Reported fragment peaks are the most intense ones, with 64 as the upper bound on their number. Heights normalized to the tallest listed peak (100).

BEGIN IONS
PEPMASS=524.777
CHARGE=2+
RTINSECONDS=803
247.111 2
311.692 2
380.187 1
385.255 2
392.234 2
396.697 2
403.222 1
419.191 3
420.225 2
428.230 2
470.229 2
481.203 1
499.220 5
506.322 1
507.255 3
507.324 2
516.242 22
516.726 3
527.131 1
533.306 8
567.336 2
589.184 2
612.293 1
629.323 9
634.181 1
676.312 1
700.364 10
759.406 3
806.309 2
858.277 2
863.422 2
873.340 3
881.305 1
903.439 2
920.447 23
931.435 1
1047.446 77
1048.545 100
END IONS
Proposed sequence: KGYAIPEDR [99%]
Formula: C46H73N13O15
Calculated mass: 1047.5349 Da
Intensity explained: 61%
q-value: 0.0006
Protein: Mitochondrial NADH:ubiquinone oxidoreductase 10 kDa subunit (CHLRE_13g571150v5, Q6QAY2)
Protein's organism: Chlamydomonas reinhardtii
Measured neutral mass: 1047.539 Da
Residues the ladder does not order: D8-R9
Peak assignments: y3 419.191, b4 420.225, y4-NH3 499.220, y4 516.242, b5 533.306, y5-NH3 612.293, y5 629.323, y6 700.364, b7 759.406, y7 863.422, y8 920.447, p 1048.545

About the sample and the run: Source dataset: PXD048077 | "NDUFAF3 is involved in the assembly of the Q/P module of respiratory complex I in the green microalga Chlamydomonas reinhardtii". Sample source (organism): Chlamydomonas reinhardtii. Protease: trypsin. Source instrument: Q Exactive.